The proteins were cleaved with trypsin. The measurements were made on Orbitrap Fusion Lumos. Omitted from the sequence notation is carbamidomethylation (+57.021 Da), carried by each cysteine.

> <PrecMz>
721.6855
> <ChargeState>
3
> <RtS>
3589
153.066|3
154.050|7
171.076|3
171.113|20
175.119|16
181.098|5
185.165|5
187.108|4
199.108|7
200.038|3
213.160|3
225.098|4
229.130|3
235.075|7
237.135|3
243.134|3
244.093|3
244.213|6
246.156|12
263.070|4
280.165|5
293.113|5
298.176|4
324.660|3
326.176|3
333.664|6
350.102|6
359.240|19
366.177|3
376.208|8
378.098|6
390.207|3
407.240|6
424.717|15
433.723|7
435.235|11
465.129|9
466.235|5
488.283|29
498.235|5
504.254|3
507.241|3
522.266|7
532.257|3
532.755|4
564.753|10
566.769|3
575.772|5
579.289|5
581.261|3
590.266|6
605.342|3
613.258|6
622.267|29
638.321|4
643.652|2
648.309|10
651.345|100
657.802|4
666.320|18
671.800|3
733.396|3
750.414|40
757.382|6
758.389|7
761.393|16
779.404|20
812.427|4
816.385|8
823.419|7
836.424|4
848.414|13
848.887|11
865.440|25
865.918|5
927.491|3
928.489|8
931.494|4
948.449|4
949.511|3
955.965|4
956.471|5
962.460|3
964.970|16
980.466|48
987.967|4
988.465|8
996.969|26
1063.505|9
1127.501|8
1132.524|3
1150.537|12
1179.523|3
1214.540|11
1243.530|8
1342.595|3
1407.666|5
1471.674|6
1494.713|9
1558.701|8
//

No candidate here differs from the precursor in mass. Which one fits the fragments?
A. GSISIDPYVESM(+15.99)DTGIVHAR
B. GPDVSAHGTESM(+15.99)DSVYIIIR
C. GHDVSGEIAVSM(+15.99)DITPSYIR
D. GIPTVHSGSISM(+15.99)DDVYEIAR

(D)
How many b and y ions does each candidate match? 2 for A, 1 for B, 1 for C and 19 for D.

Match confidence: 0.90
Could also be: GIPTVHSSGISM(+15.99)DDVYEIAR, probability 0.10
Peaks accounted for for the first candidate: 175.119 = y1; 246.156 = y2; 359.240 = y3; 488.283 = y4; 651.345 = y5; 326.176 = y5(2+); 750.414 = y6; 865.440 = y7; 980.466 = y8; 1127.501 = y9; 1214.540 = y10; 1471.674 = y13; 1558.701 = y14; 948.449 = y17(2+); 996.969 = y18(2+); 171.113 = b2; 605.342 = b6; 836.424 = b9; 949.511 = b10; 229.130 = y2-17; 848.414 = y7-17; 962.460 = y8-18; 1063.505 = y9-64; 1150.537 = y10-64; 1407.666 = y13-64; 1494.713 = y14-64; 964.970 = y18-64(2+); 987.967 = y18-18(2+); 988.465 = y18-17(2+); 931.494 = b10-18; 181.098 = int. PT-18; 199.108 = int. PT; 225.098 = int. HS; 235.075 = int. SM(+15.99); 237.135 = int. VH; 243.134 = int. EI; 263.070 = int. M(+15.99)D; 280.165 = int. PTV-18; 293.113 = int. YE; 298.176 = int. PTV; 350.102 = int. SM(+15.99)D; 378.098 = int. M(+15.99)DD; 435.235 = int. PTVH; 465.129 = int. SM(+15.99)DD; 522.266 = int. PTVHS; 579.289 = int. PTVHSG